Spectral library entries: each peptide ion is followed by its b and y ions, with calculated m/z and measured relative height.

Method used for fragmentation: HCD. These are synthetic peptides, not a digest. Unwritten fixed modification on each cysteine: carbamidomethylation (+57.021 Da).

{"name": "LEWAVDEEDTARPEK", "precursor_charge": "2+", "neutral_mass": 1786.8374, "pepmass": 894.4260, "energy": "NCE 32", "msms": [
  {"mz": 147.1128, "intensity": 7, "ann": "y1"},
  {"mz": 243.1339, "intensity": 33, "ann": "b2"},
  {"mz": 276.1554, "intensity": 3, "ann": "y2"},
  {"mz": 373.2082, "intensity": 21, "ann": "y3"},
  {"mz": 429.2133, "intensity": 43, "ann": "b3"},
  {"mz": 500.2504, "intensity": 45, "ann": "b4"},
  {"mz": 529.3093, "intensity": 10, "ann": "y4"},
  {"mz": 537.7567, "intensity": 2, "ann": "y9(2+)"},
  {"mz": 595.2702, "intensity": 4, "ann": "y10(2+)"},
  {"mz": 599.3188, "intensity": 7, "ann": "b5"},
  {"mz": 600.3464, "intensity": 8, "ann": "y5"},
  {"mz": 644.8044, "intensity": 16, "ann": "y11(2+)"},
  {"mz": 680.3230, "intensity": 16, "ann": "y12(2+)"},
  {"mz": 701.3940, "intensity": 33, "ann": "y6"},
  {"mz": 714.3457, "intensity": 3, "ann": "b6"},
  {"mz": 773.3626, "intensity": 49, "ann": "y13(2+)"},
  {"mz": 816.4210, "intensity": 21, "ann": "y7"},
  {"mz": 837.8839, "intensity": 11, "ann": "y14(2+)"},
  {"mz": 843.3883, "intensity": 2, "ann": "b7"},
  {"mz": 945.4636, "intensity": 25, "ann": "y8"},
  {"mz": 1074.5062, "intensity": 36, "ann": "y9"},
  {"mz": 1087.4579, "intensity": 2, "ann": "b9"},
  {"mz": 1189.5331, "intensity": 100, "ann": "y10"},
  {"mz": 1288.6016, "intensity": 61, "ann": "y11"},
  {"mz": 1359.6387, "intensity": 46, "ann": "y12"},
  {"mz": 1415.6438, "intensity": 9, "ann": "b12"},
  {"mz": 1545.7180, "intensity": 14, "ann": "y13"}
]}

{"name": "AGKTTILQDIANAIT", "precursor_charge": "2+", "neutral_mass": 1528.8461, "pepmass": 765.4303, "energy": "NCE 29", "msms": [
  {"mz": 120.0655, "intensity": 4, "ann": "y1"},
  {"mz": 233.1496, "intensity": 23, "ann": "y2"},
  {"mz": 257.1608, "intensity": 7, "ann": "b3"},
  {"mz": 304.1867, "intensity": 2, "ann": "y3"},
  {"mz": 343.2158, "intensity": 1, "ann": "b7(2+)"},
  {"mz": 358.2085, "intensity": 6, "ann": "b4"},
  {"mz": 407.2451, "intensity": 1, "ann": "b8(2+)"},
  {"mz": 418.2296, "intensity": 2, "ann": "y4"},
  {"mz": 459.2562, "intensity": 9, "ann": "b5"},
  {"mz": 464.7585, "intensity": 11, "ann": "b9(2+)"},
  {"mz": 489.2667, "intensity": 2, "ann": "y5"},
  {"mz": 521.3006, "intensity": 7, "ann": "b10(2+)"},
  {"mz": 556.8192, "intensity": 7, "ann": "b11(2+)"},
  {"mz": 572.3402, "intensity": 30, "ann": "b6"},
  {"mz": 613.8406, "intensity": 23, "ann": "b12(2+)"},
  {"mz": 649.3591, "intensity": 100, "ann": "b13(2+)"},
  {"mz": 685.4243, "intensity": 19, "ann": "b7"},
  {"mz": 705.9012, "intensity": 4, "ann": "b14(2+)"},
  {"mz": 813.4828, "intensity": 13, "ann": "b8"},
  {"mz": 845.4363, "intensity": 2, "ann": "y8"},
  {"mz": 928.5098, "intensity": 20, "ann": "b9"},
  {"mz": 958.5204, "intensity": 1, "ann": "y9"},
  {"mz": 1041.5939, "intensity": 16, "ann": "b10"},
  {"mz": 1112.6310, "intensity": 13, "ann": "b11"},
  {"mz": 1226.6740, "intensity": 9, "ann": "b12"},
  {"mz": 1297.7111, "intensity": 31, "ann": "b13"}
]}

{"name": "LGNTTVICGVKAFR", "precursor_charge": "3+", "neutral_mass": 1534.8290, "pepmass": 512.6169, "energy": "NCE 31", "msms": [
  {"mz": 171.1128, "intensity": 32, "ann": "b2"},
  {"mz": 175.1190, "intensity": 7, "ann": "y1"},
  {"mz": 261.1634, "intensity": 3, "ann": "y4(2+)"},
  {"mz": 285.1557, "intensity": 16, "ann": "b3"},
  {"mz": 322.1874, "intensity": 6, "ann": "y2"},
  {"mz": 339.2083, "intensity": 3, "ann": "y6(2+)"},
  {"mz": 386.2034, "intensity": 6, "ann": "b4"},
  {"mz": 393.2245, "intensity": 15, "ann": "y3"},
  {"mz": 419.2236, "intensity": 29, "ann": "y7(2+)"},
  {"mz": 475.7657, "intensity": 65, "ann": "y8(2+)"},
  {"mz": 521.3195, "intensity": 20, "ann": "y4"},
  {"mz": 525.2999, "intensity": 59, "ann": "y9(2+)"},
  {"mz": 575.8237, "intensity": 87, "ann": "y10(2+)"},
  {"mz": 586.3195, "intensity": 5, "ann": "b6"},
  {"mz": 620.3879, "intensity": 6, "ann": "y5"},
  {"mz": 626.3475, "intensity": 49, "ann": "y11(2+)"},
  {"mz": 677.4093, "intensity": 40, "ann": "y6"},
  {"mz": 681.3659, "intensity": 3, "ann": "b13(2+)"},
  {"mz": 683.3690, "intensity": 44, "ann": "y12(2+)"},
  {"mz": 711.8798, "intensity": 100, "ann": "y13(2+)"},
  {"mz": 837.4399, "intensity": 73, "ann": "y7"},
  {"mz": 950.5240, "intensity": 63, "ann": "y8"},
  {"mz": 1049.5924, "intensity": 21, "ann": "y9"},
  {"mz": 1150.6401, "intensity": 7, "ann": "y10"}
]}

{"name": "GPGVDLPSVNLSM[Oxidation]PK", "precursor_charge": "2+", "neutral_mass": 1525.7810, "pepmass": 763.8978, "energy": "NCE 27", "msms": [
  {"mz": 147.1128, "intensity": 1, "ann": "y1"},
  {"mz": 155.0815, "intensity": 4, "ann": "b2"},
  {"mz": 212.1030, "intensity": 8, "ann": "b3"},
  {"mz": 244.1656, "intensity": 8, "ann": "y2"},
  {"mz": 311.1714, "intensity": 15, "ann": "b4"},
  {"mz": 391.2010, "intensity": 3, "ann": "y3"},
  {"mz": 426.1983, "intensity": 14, "ann": "b5"},
  {"mz": 478.2330, "intensity": 5, "ann": "y4"},
  {"mz": 494.7602, "intensity": 3, "ann": "y9(2+)"},
  {"mz": 539.2824, "intensity": 26, "ann": "b6"},
  {"mz": 551.3022, "intensity": 2, "ann": "y10(2+)"},
  {"mz": 591.3171, "intensity": 3, "ann": "y5"},
  {"mz": 636.3351, "intensity": 1, "ann": "b7"},
  {"mz": 705.3600, "intensity": 8, "ann": "y6"},
  {"mz": 723.3672, "intensity": 2, "ann": "b8"},
  {"mz": 735.3871, "intensity": 4, "ann": "y14(2+)"},
  {"mz": 804.4284, "intensity": 2, "ann": "y7"},
  {"mz": 822.4356, "intensity": 2, "ann": "b9"},
  {"mz": 891.4604, "intensity": 5, "ann": "y8"},
  {"mz": 988.5132, "intensity": 100, "ann": "y9"},
  {"mz": 1049.5626, "intensity": 1, "ann": "b11"},
  {"mz": 1101.5973, "intensity": 16, "ann": "y10"},
  {"mz": 1136.5946, "intensity": 1, "ann": "b12"},
  {"mz": 1216.6241, "intensity": 30, "ann": "y11"},
  {"mz": 1283.6300, "intensity": 1, "ann": "b13"},
  {"mz": 1315.6926, "intensity": 1, "ann": "y12"},
  {"mz": 1372.7141, "intensity": 3, "ann": "y13"}
]}

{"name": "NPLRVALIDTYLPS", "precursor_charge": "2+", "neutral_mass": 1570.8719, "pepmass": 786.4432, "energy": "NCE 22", "msms": [
  {"mz": 203.1026, "intensity": 100, "ann": "y2"},
  {"mz": 316.1867, "intensity": 11, "ann": "y3"},
  {"mz": 479.2500, "intensity": 1, "ann": "y4"},
  {"mz": 481.2881, "intensity": 1, "ann": "b4"},
  {"mz": 496.7980, "intensity": 1, "ann": "b9(2+)"},
  {"mz": 547.3218, "intensity": 12, "ann": "b10(2+)"},
  {"mz": 580.3566, "intensity": 1, "ann": "b5"},
  {"mz": 628.8535, "intensity": 30, "ann": "b11(2+)"},
  {"mz": 651.3937, "intensity": 2, "ann": "b6"},
  {"mz": 685.3956, "intensity": 26, "ann": "b12(2+)"},
  {"mz": 695.3246, "intensity": 2, "ann": "y6"},
  {"mz": 764.4777, "intensity": 3, "ann": "b7"},
  {"mz": 808.4087, "intensity": 1, "ann": "y7"},
  {"mz": 877.5618, "intensity": 12, "ann": "b8"},
  {"mz": 921.4928, "intensity": 1, "ann": "y8"},
  {"mz": 992.5887, "intensity": 3, "ann": "b9"},
  {"mz": 1093.6365, "intensity": 5, "ann": "b10"},
  {"mz": 1256.6997, "intensity": 16, "ann": "b11"},
  {"mz": 1369.7838, "intensity": 64, "ann": "b12"}
]}

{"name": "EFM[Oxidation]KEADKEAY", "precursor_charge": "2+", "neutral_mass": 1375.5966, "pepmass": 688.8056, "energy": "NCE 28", "msms": [
  {"mz": 182.0812, "intensity": 61, "ann": "y1"},
  {"mz": 253.1183, "intensity": 53, "ann": "y2"},
  {"mz": 277.1183, "intensity": 18, "ann": "b2"},
  {"mz": 382.1609, "intensity": 9, "ann": "y3"},
  {"mz": 424.1537, "intensity": 25, "ann": "b3"},
  {"mz": 477.2324, "intensity": 9, "ann": "y8(2+)"},
  {"mz": 498.2288, "intensity": 10, "ann": "b8(2+)"},
  {"mz": 510.2558, "intensity": 31, "ann": "y4"},
  {"mz": 550.7501, "intensity": 56, "ann": "y9(2+)"},
  {"mz": 552.2487, "intensity": 8, "ann": "b4"},
  {"mz": 562.7501, "intensity": 56, "ann": "b9(2+)"},
  {"mz": 598.2686, "intensity": 100, "ann": "b10(2+)"},
  {"mz": 624.2843, "intensity": 32, "ann": "y10(2+)"},
  {"mz": 625.2828, "intensity": 21, "ann": "y5"},
  {"mz": 681.2913, "intensity": 17, "ann": "b5"},
  {"mz": 696.3199, "intensity": 32, "ann": "y6"},
  {"mz": 752.3284, "intensity": 11, "ann": "b6"},
  {"mz": 825.3625, "intensity": 34, "ann": "y7"},
  {"mz": 867.3553, "intensity": 22, "ann": "b7"},
  {"mz": 953.4575, "intensity": 44, "ann": "y8"},
  {"mz": 995.4503, "intensity": 14, "ann": "b8"},
  {"mz": 1100.4928, "intensity": 12, "ann": "y9"},
  {"mz": 1124.4928, "intensity": 14, "ann": "b9"},
  {"mz": 1195.5299, "intensity": 6, "ann": "b10"}
]}

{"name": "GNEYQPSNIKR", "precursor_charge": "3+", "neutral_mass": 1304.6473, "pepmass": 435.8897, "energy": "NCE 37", "msms": [
  {"mz": 172.0717, "intensity": 42, "ann": "b2"},
  {"mz": 175.1190, "intensity": 57, "ann": "y1"},
  {"mz": 208.6526, "intensity": 1, "ann": "y3(2+)"},
  {"mz": 265.6741, "intensity": 4, "ann": "y4(2+)"},
  {"mz": 301.1143, "intensity": 8, "ann": "b3"},
  {"mz": 303.2139, "intensity": 29, "ann": "y2"},
  {"mz": 309.1901, "intensity": 13, "ann": "y5(2+)"},
  {"mz": 357.7165, "intensity": 53, "ann": "y6(2+)"},
  {"mz": 416.2980, "intensity": 22, "ann": "y3"},
  {"mz": 464.1776, "intensity": 1, "ann": "b4"},
  {"mz": 530.3409, "intensity": 27, "ann": "y4"},
  {"mz": 617.3729, "intensity": 72, "ann": "y5"},
  {"mz": 714.4257, "intensity": 100, "ann": "y6"},
  {"mz": 842.4843, "intensity": 5, "ann": "y7"}
]}

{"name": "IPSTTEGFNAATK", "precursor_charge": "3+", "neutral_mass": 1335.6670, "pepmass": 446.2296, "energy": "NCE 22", "msms": [
  {"mz": 147.1128, "intensity": 9, "ann": "y1"},
  {"mz": 211.1441, "intensity": 6, "ann": "b2"},
  {"mz": 248.1605, "intensity": 6, "ann": "y2"},
  {"mz": 252.6425, "intensity": 17, "ann": "y5(2+)"},
  {"mz": 319.1976, "intensity": 13, "ann": "y3"},
  {"mz": 326.1767, "intensity": 10, "ann": "y6(2+)"},
  {"mz": 354.6874, "intensity": 6, "ann": "y7(2+)"},
  {"mz": 390.2347, "intensity": 32, "ann": "y4"},
  {"mz": 399.2238, "intensity": 11, "ann": "b4"},
  {"mz": 500.2715, "intensity": 34, "ann": "b5"},
  {"mz": 504.2776, "intensity": 55, "ann": "y5"},
  {"mz": 563.7724, "intensity": 3, "ann": "y11(2+)"},
  {"mz": 612.2988, "intensity": 19, "ann": "y12(2+)"},
  {"mz": 629.3141, "intensity": 31, "ann": "b6"},
  {"mz": 651.3461, "intensity": 13, "ann": "y6"},
  {"mz": 686.3356, "intensity": 100, "ann": "b7"},
  {"mz": 708.3675, "intensity": 29, "ann": "y7"},
  {"mz": 833.4039, "intensity": 26, "ann": "b8"},
  {"mz": 837.4101, "intensity": 3, "ann": "y8"},
  {"mz": 947.4469, "intensity": 16, "ann": "b9"}
]}

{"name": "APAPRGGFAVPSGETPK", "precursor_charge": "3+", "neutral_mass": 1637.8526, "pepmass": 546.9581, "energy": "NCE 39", "msms": [
  {"mz": 147.1128, "intensity": 13, "ann": "y1"},
  {"mz": 169.0972, "intensity": 15, "ann": "b2"},
  {"mz": 240.1343, "intensity": 5, "ann": "b3"},
  {"mz": 244.1656, "intensity": 62, "ann": "y2"},
  {"mz": 345.2133, "intensity": 19, "ann": "y3"},
  {"mz": 358.1847, "intensity": 40, "ann": "y7(2+)"},
  {"mz": 377.7034, "intensity": 15, "ann": "b8(2+)"},
  {"mz": 413.2219, "intensity": 6, "ann": "b9(2+)"},
  {"mz": 474.2558, "intensity": 1, "ann": "y4"},
  {"mz": 493.2881, "intensity": 3, "ann": "b5"},
  {"mz": 531.2773, "intensity": 17, "ann": "y5"},
  {"mz": 545.2824, "intensity": 1, "ann": "y11(2+)"},
  {"mz": 607.3311, "intensity": 2, "ann": "b7"},
  {"mz": 618.3093, "intensity": 54, "ann": "y6"},
  {"mz": 698.3544, "intensity": 4, "ann": "b15(2+)"},
  {"mz": 700.3701, "intensity": 5, "ann": "y14(2+)"},
  {"mz": 715.3621, "intensity": 95, "ann": "y7"},
  {"mz": 735.8886, "intensity": 4, "ann": "y15(2+)"},
  {"mz": 754.3995, "intensity": 54, "ann": "b8"},
  {"mz": 784.4150, "intensity": 1, "ann": "y16(2+)"},
  {"mz": 814.4305, "intensity": 2, "ann": "y8"},
  {"mz": 825.4366, "intensity": 100, "ann": "b9"},
  {"mz": 924.5050, "intensity": 14, "ann": "b10"},
  {"mz": 1146.5790, "intensity": 1, "ann": "y12"}
]}

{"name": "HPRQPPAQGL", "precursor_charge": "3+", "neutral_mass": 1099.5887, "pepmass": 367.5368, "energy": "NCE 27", "msms": [
  {"mz": 132.1019, "intensity": 80, "ann": "y1"},
  {"mz": 189.1234, "intensity": 51, "ann": "y2"},
  {"mz": 235.1190, "intensity": 17, "ann": "b2"},
  {"mz": 260.1429, "intensity": 22, "ann": "b4(2+)"},
  {"mz": 308.6693, "intensity": 68, "ann": "b5(2+)"},
  {"mz": 357.1957, "intensity": 23, "ann": "b6(2+)"},
  {"mz": 392.7143, "intensity": 100, "ann": "b7(2+)"},
  {"mz": 456.7436, "intensity": 13, "ann": "b8(2+)"},
  {"mz": 485.2543, "intensity": 37, "ann": "b9(2+)"},
  {"mz": 519.2786, "intensity": 18, "ann": "b4"},
  {"mz": 784.4213, "intensity": 28, "ann": "b7"}
]}

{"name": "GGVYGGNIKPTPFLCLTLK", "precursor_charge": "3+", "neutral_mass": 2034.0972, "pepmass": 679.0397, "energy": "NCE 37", "msms": [
  {"mz": 115.0502, "intensity": 5, "ann": "b2"},
  {"mz": 147.1128, "intensity": 31, "ann": "y1"},
  {"mz": 214.1186, "intensity": 43, "ann": "b3"},
  {"mz": 260.1969, "intensity": 25, "ann": "y2"},
  {"mz": 361.2445, "intensity": 24, "ann": "y3"},
  {"mz": 474.3286, "intensity": 15, "ann": "y4"},
  {"mz": 496.2859, "intensity": 13, "ann": "y8(2+)"},
  {"mz": 605.2678, "intensity": 3, "ann": "b7"},
  {"mz": 634.3593, "intensity": 34, "ann": "y5"},
  {"mz": 659.3836, "intensity": 14, "ann": "y11(2+)"},
  {"mz": 718.3519, "intensity": 6, "ann": "b8"},
  {"mz": 747.4433, "intensity": 22, "ann": "y6"},
  {"mz": 829.9686, "intensity": 15, "ann": "y15(2+)"},
  {"mz": 894.5117, "intensity": 11, "ann": "y7"},
  {"mz": 911.5002, "intensity": 3, "ann": "y16(2+)"},
  {"mz": 943.4996, "intensity": 3, "ann": "b10"},
  {"mz": 991.5645, "intensity": 56, "ann": "y8"},
  {"mz": 1044.5472, "intensity": 3, "ann": "b11"},
  {"mz": 1092.6122, "intensity": 10, "ann": "y9"},
  {"mz": 1189.6649, "intensity": 100, "ann": "y10"},
  {"mz": 1317.7599, "intensity": 25, "ann": "y11"}
]}

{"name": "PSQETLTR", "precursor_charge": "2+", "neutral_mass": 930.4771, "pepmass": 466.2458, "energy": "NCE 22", "msms": [
  {"mz": 175.1190, "intensity": 7, "ann": "y1"},
  {"mz": 185.0921, "intensity": 36, "ann": "b2"},
  {"mz": 276.1666, "intensity": 10, "ann": "y2"},
  {"mz": 313.1506, "intensity": 14, "ann": "b3"},
  {"mz": 374.2034, "intensity": 16, "ann": "y6(2+)"},
  {"mz": 389.2507, "intensity": 12, "ann": "y3"},
  {"mz": 417.7194, "intensity": 9, "ann": "y7(2+)"},
  {"mz": 442.1932, "intensity": 16, "ann": "b4"},
  {"mz": 490.2984, "intensity": 31, "ann": "y4"},
  {"mz": 543.2409, "intensity": 3, "ann": "b5"},
  {"mz": 619.3409, "intensity": 42, "ann": "y5"},
  {"mz": 656.3250, "intensity": 14, "ann": "b6"},
  {"mz": 747.3995, "intensity": 79, "ann": "y6"},
  {"mz": 757.3727, "intensity": 2, "ann": "b7"},
  {"mz": 834.4316, "intensity": 100, "ann": "y7"}
]}

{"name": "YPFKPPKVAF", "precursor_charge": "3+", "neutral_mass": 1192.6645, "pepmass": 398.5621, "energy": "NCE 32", "msms": [
  {"mz": 166.0863, "intensity": 30, "ann": "y1"},
  {"mz": 237.1234, "intensity": 9, "ann": "y2"},
  {"mz": 261.1234, "intensity": 4, "ann": "b2"},
  {"mz": 329.6998, "intensity": 6, "ann": "y6(2+)"},
  {"mz": 393.7473, "intensity": 3, "ann": "y7(2+)"},
  {"mz": 464.2867, "intensity": 4, "ann": "y4"},
  {"mz": 515.8079, "intensity": 6, "ann": "y9(2+)"},
  {"mz": 561.3395, "intensity": 16, "ann": "y5"},
  {"mz": 658.3923, "intensity": 100, "ann": "y6"},
  {"mz": 786.4872, "intensity": 14, "ann": "y7"},
  {"mz": 933.5557, "intensity": 5, "ann": "y8"}
]}